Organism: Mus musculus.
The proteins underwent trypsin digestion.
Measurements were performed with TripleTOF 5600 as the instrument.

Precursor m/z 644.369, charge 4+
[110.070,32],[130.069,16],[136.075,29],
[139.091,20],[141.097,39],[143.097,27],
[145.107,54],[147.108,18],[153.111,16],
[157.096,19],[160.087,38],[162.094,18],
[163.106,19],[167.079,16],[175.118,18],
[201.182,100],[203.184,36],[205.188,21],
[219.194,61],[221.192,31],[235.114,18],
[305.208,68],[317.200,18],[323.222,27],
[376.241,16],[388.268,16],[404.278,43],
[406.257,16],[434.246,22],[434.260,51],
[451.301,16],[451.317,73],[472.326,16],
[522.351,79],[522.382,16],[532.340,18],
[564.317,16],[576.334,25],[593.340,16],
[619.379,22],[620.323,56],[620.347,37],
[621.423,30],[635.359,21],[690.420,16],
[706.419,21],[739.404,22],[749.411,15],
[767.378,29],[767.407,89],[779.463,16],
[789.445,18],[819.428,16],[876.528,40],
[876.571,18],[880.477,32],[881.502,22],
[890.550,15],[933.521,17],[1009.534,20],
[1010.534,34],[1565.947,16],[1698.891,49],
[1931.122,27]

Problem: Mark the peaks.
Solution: b3 = 767.407, y2 = 522.351, y1 = 451.317, b2 = 620.323, b1 = 434.260, y6 = 876.528, b4 = 880.477, y3 = 621.423, a3 = 739.404, b5 = 1009.534, a1 = 406.257, y10 = 1565.947

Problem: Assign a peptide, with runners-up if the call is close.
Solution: [+304.2054]-EWFLEAAK[+304.2054]DPSAVAK[+304.2054]
Assignment confidence: 99%
Alternatives: none